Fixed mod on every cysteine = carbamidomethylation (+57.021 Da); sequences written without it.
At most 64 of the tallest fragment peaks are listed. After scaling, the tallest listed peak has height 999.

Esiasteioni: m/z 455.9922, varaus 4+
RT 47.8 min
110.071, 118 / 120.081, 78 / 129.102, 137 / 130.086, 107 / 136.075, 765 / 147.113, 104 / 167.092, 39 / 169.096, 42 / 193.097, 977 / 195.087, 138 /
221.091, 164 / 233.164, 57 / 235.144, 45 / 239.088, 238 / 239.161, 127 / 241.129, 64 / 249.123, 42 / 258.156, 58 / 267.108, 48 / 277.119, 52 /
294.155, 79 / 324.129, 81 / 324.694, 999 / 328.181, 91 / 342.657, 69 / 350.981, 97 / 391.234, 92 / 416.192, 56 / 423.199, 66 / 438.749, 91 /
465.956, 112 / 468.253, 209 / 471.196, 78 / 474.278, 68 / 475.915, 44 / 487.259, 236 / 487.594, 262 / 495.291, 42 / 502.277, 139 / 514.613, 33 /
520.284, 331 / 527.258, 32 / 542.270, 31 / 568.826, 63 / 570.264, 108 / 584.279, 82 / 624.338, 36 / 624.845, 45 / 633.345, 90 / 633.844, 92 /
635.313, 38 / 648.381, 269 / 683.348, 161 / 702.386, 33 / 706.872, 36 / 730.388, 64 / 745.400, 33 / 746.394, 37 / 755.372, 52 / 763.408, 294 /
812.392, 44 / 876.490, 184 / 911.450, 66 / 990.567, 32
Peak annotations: imm. H at 110.071; imm. F at 120.081; y(1)-18 at 129.102; y(1)-17 at 130.086; imm. Y at 136.075; y(1) at 147.113; int(GH-28) at 167.092; int(GH) at 195.087; int(EF-28) at 249.123; int(TR) at 258.156; int(HE) at 267.108; int(EF) at 277.119; int(VGH) at 294.155; int(GHE) at 324.129; y(5)^2+ at 324.694; y(3) at 391.234; int(VGHE) at 423.199; y(7)^2+ at 438.749; y(11)^3+ at 468.253; int(GHEF) at 471.196; y(12)^3+ at 487.259; y(12)^3+ isotope at 487.594; y(8)^2+ at 495.291; int(TRPF) at 502.277; y(13)^3+ at 520.284; int(HEFI) at 527.258; y(9)^2+ at 568.826; y(10)-18^2+ at 624.338; y(10)-18^2+ isotope at 624.845; y(10)^2+ at 633.345; y(10)^2+ isotope at 633.844; y(5) at 648.381; y(12)^2+ at 730.388; y(6)-18 at 745.400; b(13)-18^2+ at 755.372; y(6) at 763.408; y(7) at 876.490
Rank 1: (ac)-GYVGHEFILDTRPFK [probable]
Mods: acetylation on the N-terminus | Molecular formula: C86H125N21O23 | Protein: Glycine dehydrogenase (decarboxylating), mitochondrial (GLDC, P23378) | Location: 857-871 | Observed mass: 1819.940 Da

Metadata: Species sampled: Homo sapiens. Proteins were digested with trypsin. Method used for fragmentation: HCD.